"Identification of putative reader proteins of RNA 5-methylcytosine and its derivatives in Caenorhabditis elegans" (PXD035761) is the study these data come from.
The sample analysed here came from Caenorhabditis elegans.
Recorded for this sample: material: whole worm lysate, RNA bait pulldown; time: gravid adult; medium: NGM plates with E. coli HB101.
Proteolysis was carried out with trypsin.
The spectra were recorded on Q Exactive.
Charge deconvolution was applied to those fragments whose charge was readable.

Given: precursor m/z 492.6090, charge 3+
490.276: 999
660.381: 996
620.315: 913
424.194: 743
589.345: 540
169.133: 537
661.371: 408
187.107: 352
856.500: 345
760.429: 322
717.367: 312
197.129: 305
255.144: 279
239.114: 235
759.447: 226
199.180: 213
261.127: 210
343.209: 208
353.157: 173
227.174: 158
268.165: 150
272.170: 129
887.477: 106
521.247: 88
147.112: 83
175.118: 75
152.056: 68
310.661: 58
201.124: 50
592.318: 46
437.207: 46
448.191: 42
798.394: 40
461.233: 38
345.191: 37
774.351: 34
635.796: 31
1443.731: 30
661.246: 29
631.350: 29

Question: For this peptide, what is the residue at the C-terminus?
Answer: Arginine, i.e. R.

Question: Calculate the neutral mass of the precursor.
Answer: 1474.805 Da, i.e. (m/z − 1.00728) × 3.

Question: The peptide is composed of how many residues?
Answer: Its length is 14 residues.

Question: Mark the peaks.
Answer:
y1: 175.12
y2: 272.17
y3: 343.21
y4: 490.28
y5: 589.35
y6: 660.38
y7: 759.45
y8: 856.50
b2: 239.11
b3: 353.16
b4: 424.19
b5: 521.25
b5++: 261.13
b6: 620.32
b6++: 310.66
b7: 717.37
b9: 887.48
y2-NH3: 255.14
a6: 592.32
internal PV-CO: 169.13
internal PV: 197.13
internal APV: 268.17

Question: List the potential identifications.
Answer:
- THNAPVPVAVFAPR	99%

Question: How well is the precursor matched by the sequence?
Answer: theoretical_mz=492.6088; error=+0.5 ppm.